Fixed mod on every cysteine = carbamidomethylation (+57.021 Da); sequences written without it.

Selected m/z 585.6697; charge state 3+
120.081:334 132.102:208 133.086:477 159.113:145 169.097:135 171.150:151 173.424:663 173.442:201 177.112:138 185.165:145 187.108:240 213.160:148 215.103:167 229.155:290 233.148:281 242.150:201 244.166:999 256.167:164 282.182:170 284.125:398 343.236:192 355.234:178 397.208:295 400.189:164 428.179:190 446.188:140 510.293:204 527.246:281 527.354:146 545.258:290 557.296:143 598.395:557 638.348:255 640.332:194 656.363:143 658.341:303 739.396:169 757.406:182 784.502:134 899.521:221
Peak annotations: 244.166 y2; 598.395 y6; 658.341 b7; 545.258 b6; 527.246 b6-H2O; 899.521 y9; 242.150 int. VAA; 640.332 b7-H2O; 343.236 y3; 428.179 b5-H2O; 757.406 b8; 355.234 int. VAAL; 739.396 b8-H2O; 256.167 int. AAL; 527.354 y5; 446.188 b5; 784.502 y8
Candidate peptides: {"SGSVDVIVVDSVAALVPK": 0.99}
Modified residues: none | Elemental formula: C78H135N19O26 | Monoisotopic mass: 1753.9826 Da | Backbone bonds with an ion: 10 of 17 | Order not fixed by the main ion series: S1-D5, S11-V12, A14-L15, P17-K18

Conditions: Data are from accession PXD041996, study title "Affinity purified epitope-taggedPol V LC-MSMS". This one is from Arabidopsis thaliana. Recorded for this sample: strain: T87 cell line; material: cultured cells; genotype: stably expressing 3xFLAG-10xHis-NRPE1 and GFP; extract: anti-FLAG affinity purified Pol V complex; medium: JPL3 medium. Cleaved with trypsin. The fragmentation method was HCD, and the measurements were made on Q Exactive.